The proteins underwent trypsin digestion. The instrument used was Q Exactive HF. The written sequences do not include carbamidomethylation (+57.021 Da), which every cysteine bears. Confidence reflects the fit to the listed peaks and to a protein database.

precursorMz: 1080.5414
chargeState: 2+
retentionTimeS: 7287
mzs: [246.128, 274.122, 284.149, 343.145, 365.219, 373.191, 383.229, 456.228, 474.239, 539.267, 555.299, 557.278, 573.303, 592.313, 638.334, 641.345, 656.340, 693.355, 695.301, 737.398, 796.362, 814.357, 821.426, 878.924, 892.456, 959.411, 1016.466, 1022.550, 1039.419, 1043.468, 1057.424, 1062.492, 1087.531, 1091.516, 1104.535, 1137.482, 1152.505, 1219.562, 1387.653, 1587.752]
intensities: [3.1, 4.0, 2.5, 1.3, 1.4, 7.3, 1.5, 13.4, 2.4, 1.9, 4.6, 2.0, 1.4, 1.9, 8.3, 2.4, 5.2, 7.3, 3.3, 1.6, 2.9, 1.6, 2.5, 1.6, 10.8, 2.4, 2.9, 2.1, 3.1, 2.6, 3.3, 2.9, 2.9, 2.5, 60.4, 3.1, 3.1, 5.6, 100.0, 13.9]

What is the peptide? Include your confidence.
CLVTVTVPADPDAQTCTLAK
P(correct): 99%
Next best: n/a

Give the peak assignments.
592.313 (y5), 693.355 (y6), 821.426 (y7), 892.456 (y8), 1104.535 (y10), 1219.562 (y11), 1387.653 (y13), 274.122 (b2), 373.191 (b3), 474.239 (b4), 573.303 (b5), 456.228 (b4-H2O), 555.299 (b5-H2O), 656.340 (b6-H2O), 246.128 (a2)